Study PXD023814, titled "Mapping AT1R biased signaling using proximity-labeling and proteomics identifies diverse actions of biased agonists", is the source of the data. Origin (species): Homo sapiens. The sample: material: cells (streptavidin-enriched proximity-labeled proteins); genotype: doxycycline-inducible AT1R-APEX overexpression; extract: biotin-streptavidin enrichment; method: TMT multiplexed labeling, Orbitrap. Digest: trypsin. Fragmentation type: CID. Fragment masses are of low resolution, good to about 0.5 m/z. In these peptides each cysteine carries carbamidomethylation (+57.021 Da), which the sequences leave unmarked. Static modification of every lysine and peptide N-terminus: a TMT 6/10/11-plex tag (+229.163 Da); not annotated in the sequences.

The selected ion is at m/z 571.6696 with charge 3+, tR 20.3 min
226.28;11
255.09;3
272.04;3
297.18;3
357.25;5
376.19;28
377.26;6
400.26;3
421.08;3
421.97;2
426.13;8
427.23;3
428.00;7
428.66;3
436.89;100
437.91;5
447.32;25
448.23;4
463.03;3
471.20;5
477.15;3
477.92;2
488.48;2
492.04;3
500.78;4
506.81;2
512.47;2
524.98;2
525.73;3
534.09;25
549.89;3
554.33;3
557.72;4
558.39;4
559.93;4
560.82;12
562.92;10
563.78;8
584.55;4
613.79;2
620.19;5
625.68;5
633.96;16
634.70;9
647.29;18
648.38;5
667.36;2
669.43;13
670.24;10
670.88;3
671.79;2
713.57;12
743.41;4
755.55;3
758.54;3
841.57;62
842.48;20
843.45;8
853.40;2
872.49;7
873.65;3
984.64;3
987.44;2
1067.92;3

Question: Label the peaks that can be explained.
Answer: 376.19 = y1, 447.32 = y2, 647.29 = y4, 872.49 = y6, 436.89 = y6²⁺, 500.78 = y7²⁺, 471.20 = b2, 584.55 = b3, 713.57 = b4, 841.57 = b5, 534.09 = b7²⁺, 633.96 = b9²⁺, 558.39 = y3-H2O, 560.82 = b8-H2O²⁺ or b8-NH3²⁺, 669.43 = b10²⁺ or y10-H2O²⁺, 377.26 = y1 isotope, 448.23 = y2 isotope, 648.38 = y4 isotope, 842.48 = b5 isotope, 873.65 = y6 isotope

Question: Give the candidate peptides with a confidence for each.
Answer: QLLEQPQAEAK (very high)